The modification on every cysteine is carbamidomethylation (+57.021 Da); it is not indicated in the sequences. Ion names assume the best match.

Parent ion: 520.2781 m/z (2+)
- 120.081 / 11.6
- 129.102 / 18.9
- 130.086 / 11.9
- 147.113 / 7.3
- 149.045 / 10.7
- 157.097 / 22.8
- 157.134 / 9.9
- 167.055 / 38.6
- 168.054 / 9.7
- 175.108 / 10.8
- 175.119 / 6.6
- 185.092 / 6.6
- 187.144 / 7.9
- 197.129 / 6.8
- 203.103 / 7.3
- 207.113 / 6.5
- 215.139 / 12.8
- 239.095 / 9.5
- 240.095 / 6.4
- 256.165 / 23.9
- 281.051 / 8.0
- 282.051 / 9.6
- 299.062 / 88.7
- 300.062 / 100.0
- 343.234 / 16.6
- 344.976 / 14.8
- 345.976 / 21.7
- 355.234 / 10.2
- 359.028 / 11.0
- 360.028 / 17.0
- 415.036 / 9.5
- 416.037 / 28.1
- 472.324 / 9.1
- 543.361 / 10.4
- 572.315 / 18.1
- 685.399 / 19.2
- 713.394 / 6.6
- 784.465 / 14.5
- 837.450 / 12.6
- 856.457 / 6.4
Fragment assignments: 147.113 [y1], 343.234 [y3], 837.450 [y7], 203.103 [b2], 129.102 [y1-H2O], 130.086 [y1-NH3], 185.092 [b2-H2O], 175.108 [a2], 120.081 [imm(F)]
Proposed peptide: TTAEFFPVK
Assignment confidence: fairly high, 90%
PTMs: none | Chemical formula: C50H74N10O14 | Calculated monoisotopic mass: 1038.5386 Da | Matched intensity: 15% | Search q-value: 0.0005 | From protein: Predicted RNA binding protein, contains G-patch domain (A0A0F7SS06) | Protein's organism: Phaffia rhodozyma | Neutral mass: 1038.542 Da | Stretches of unproven order: A3-F6, P7-V8

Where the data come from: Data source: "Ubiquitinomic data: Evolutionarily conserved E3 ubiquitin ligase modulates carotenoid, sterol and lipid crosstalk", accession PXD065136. Origin (species): Phaffia rhodozyma. Sample details: strain: CBS 6938; material: cells; time: 12 h culture; extract: K-ε-GG ubiquitin remnant peptide enrichment. Peptides were produced with trypsin as the protease. Acquired on Q Exactive HF-X with HCD.